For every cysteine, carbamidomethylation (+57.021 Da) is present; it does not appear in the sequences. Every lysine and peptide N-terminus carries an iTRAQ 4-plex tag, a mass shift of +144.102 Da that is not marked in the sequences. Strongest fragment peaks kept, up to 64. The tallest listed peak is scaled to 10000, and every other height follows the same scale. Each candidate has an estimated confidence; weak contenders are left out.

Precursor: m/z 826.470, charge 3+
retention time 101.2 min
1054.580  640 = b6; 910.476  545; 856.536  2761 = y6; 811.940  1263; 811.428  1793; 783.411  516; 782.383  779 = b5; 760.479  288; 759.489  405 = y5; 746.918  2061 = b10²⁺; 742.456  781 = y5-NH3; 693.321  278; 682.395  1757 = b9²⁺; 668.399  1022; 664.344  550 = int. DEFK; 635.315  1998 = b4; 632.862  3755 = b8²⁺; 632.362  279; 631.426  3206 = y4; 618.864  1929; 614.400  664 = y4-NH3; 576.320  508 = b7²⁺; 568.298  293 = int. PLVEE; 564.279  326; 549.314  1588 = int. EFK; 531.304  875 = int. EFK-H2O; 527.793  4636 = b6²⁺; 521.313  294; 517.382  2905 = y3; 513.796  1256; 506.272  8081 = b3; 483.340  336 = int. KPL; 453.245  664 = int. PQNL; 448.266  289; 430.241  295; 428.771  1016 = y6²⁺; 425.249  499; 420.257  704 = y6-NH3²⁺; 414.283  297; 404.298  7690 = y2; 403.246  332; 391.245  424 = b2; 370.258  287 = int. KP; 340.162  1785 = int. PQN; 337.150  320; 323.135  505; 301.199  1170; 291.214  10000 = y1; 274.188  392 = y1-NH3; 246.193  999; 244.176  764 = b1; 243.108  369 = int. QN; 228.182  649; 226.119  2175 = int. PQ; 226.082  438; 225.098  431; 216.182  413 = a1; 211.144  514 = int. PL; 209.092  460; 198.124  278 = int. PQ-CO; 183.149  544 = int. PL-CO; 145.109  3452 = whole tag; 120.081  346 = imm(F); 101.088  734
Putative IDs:
#1 VFDEFKPLVEEPQNLIK | very strong, 99%
Molecular formula: C108[13C]9H185N24[15N]3O31
Calculated mass: 2476.3943 Da
Bonds covered: 16 of 16
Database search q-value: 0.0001
From protein: Albumin (ALB, P02768)
Position in protein: 397-413
Organism: Homo sapiens
Neutral mass: 2476.388 Da

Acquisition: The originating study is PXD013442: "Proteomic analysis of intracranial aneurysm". Species: Homo sapiens. Protein cleavage by trypsin. The instrument in this experiment was LTQ Orbitrap; ions were fragmented by HCD.